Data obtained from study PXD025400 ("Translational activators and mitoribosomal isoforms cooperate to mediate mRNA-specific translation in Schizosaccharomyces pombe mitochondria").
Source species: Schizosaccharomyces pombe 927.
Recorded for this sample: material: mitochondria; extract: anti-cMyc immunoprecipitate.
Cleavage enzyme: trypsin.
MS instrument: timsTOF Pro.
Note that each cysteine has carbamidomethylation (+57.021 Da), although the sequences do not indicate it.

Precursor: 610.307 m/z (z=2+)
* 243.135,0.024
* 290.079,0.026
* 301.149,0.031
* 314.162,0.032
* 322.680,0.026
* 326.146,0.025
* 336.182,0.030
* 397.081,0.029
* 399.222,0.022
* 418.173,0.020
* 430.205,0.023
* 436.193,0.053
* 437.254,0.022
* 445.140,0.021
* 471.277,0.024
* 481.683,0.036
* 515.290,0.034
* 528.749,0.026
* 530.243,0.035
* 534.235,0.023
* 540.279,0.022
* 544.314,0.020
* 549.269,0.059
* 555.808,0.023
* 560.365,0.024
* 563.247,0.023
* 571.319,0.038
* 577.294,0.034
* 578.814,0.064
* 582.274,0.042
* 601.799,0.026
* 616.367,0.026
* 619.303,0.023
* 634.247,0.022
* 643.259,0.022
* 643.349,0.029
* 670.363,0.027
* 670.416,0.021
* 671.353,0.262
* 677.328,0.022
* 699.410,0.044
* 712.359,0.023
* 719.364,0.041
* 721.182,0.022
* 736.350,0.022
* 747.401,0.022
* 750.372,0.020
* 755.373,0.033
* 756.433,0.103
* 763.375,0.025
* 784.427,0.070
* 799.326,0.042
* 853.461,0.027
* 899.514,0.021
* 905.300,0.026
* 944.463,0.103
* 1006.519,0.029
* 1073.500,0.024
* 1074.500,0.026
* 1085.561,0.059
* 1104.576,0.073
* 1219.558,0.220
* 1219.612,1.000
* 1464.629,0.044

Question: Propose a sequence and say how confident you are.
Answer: DRASIQLCEK, near certain

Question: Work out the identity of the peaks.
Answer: 436.193 y3, 549.269 y4, 677.328 y5, 1104.576 y9, 430.205 b4, 671.353 b6, 336.182 b6++, 784.427 b7, 944.463 b8, 1073.500 b9, 418.173 y3-H2O, 326.146 b3-NH3, 528.749 b9-NH3++, 643.349 a6, 756.433 a7, 601.799 precursor-NH3++, 1219.612 precursor, 1074.500 b9 M+1